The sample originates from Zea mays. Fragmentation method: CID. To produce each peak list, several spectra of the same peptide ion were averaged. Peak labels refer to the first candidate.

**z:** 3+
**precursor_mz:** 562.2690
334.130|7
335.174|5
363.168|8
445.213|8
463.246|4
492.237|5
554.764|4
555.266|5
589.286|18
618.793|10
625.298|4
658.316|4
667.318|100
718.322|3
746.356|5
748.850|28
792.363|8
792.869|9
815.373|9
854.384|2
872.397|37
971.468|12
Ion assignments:
y4	492.24
y5	589.29
y6	718.32
y7	815.37
y8	872.40
y9	971.47
y10 2+	554.76
y12 2+	618.79
y13 2+	667.32
y13 3+	445.21
y14 2+	748.85
y15 2+	792.36
y8-H2O	854.38
y13-H2O 2+	658.32
PGAH internal	363.17
y10 2+ isotope	555.27
y15 2+ isotope	792.87
Top candidate: TSYPGAHVGPEPTTDR
Conf.: 99%
Competing matches: -
Modified residues: none | Explained intensity: 92% | Cleavages seen: 11 of 15